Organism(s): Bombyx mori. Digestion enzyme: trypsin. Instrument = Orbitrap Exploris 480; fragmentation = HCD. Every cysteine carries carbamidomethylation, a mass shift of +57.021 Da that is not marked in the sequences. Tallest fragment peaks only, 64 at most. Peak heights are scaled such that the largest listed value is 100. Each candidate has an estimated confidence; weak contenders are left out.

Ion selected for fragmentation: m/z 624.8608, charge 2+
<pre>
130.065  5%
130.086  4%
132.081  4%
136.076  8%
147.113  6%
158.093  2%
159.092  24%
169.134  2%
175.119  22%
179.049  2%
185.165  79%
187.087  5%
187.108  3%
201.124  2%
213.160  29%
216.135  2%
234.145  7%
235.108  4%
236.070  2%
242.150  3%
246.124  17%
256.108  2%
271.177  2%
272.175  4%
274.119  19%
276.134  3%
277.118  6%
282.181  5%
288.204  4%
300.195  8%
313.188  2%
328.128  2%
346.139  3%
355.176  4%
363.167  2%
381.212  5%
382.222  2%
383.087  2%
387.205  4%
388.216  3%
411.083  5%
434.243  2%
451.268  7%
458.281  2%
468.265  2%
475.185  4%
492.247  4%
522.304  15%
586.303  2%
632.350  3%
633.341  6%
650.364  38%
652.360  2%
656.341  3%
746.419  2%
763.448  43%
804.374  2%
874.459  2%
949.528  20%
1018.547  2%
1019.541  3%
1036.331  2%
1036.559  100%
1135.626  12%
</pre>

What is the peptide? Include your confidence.
IVSWLQAYIR
Probability correct: 0.99
Alternatives: none

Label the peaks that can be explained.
{"175.119": "y1+", "288.204": "y2+", "451.268": "y3+", "522.304": "y4+", "650.364": "y5+", "763.448": "y6+", "949.528": "y7+", "1036.559": "y8+", "1135.626": "y9+", "213.160": "b2+", "300.195": "b3+", "158.093": "y1-NH3+", "271.177": "y2-NH3+", "434.243": "y3-NH3+", "633.341": "y5-NH3+", "746.419": "y6-NH3+", "1018.547": "y8-H2O+", "1019.541": "y8-NH3+", "282.181": "b3-H2O+", "468.265": "b4-H2O+", "185.165": "a2+", "187.108": "int(VS)", "235.108": "int(AY)", "242.150": "int(LQ)", "246.124": "int(SW-CO)", "256.108": "int(SW-H2O)", "274.119": "int(SW)", "313.188": "int(LQA)", "363.167": "int(QAY)", "387.205": "int(SWL)", "136.076": "Imm-Y", "159.092": "Imm-W"}

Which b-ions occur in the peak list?
b2 and b3.

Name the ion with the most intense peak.
m/z 1036.559 is labelled y8+, which refers to the last 8 residues (SWLQAYIR), charge 1+.

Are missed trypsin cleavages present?
None were missed.

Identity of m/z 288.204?
Peak m/z 288.204 -> y2+: the last 2 residues (IR), charge 1+.